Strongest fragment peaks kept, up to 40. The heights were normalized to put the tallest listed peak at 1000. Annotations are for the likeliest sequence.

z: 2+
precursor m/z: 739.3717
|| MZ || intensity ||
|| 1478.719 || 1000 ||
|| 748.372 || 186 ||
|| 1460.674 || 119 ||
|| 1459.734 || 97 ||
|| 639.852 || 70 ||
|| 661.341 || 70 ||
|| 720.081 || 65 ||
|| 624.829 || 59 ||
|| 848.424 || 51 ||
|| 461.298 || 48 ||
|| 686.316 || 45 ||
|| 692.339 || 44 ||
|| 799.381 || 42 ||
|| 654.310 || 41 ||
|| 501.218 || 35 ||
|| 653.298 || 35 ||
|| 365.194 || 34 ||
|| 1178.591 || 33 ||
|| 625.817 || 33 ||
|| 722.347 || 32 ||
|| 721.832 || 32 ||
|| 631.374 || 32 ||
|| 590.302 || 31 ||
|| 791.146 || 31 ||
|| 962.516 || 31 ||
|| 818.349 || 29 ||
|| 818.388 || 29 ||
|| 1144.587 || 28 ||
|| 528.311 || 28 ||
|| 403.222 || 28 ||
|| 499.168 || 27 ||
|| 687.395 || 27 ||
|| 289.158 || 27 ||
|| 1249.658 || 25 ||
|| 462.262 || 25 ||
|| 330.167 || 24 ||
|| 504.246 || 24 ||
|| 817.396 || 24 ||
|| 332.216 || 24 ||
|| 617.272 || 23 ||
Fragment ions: 748.372 -> y6 | 661.341 -> y5 | 799.381 -> b7-H2O | 654.310 -> y10++ | 1178.591 -> y9 | 962.516 -> y7 | 289.158 -> y2 | 817.396 -> b7
Candidates:
- GLEDTK[+86.0368]SPQFNR | 75%
Neutral mass: 1476.729 Da

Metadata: The material is from Mus musculus. Sample conditions: material: kidney. Proteins were subjected to digestion with trypsin. The data come from timsTOF Pro. Where isotope peaks gave a fragment's charge, it was converted to its singly charged m/z.